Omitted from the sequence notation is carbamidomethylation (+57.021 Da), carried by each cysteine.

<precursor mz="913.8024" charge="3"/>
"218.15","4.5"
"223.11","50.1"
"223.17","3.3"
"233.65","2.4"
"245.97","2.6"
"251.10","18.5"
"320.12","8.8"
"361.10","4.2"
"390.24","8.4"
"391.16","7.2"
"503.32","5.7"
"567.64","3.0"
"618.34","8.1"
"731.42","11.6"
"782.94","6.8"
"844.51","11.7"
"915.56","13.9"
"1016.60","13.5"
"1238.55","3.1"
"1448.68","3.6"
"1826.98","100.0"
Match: SYSAMLDHEKLGYDLTAIIDITAAK 90%
Modifications: none | Precursor error: +0.6 ppm | Matched intensity: 56% | Cleavages seen: 9 of 24 | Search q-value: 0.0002 | Protein: Putative HTH-type transcriptional regulator (NVIE_012170, A0A060HJL6) | Species: Nitrososphaera viennensis | Observed mass: 2738.385 Da | Stretches of unproven order: S1-Y2, S3-L15, T22-A23, A24-K25
Ion assignments: 218.15 (y2), 390.24 (y4), 503.32 (y5), 618.34 (y6), 731.42 (y7), 844.51 (y8), 915.56 (y9), 1016.60 (y10), 251.10 (b2), 320.12 (b3-H2O), 391.16 (b4-H2O), 223.11 (a2)

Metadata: The material is from Nitrososphaera viennensis EN76. Recorded for this sample: strain: EN76; material: cells; treatment: copper limitation (TETA chelator); time: 13 days; extract: TRIzol protein extract. The sample was digested using trypsin. Data were collected on Q Exactive Plus. Fragments with a clear isotope pattern were recalculated as singly charged ions.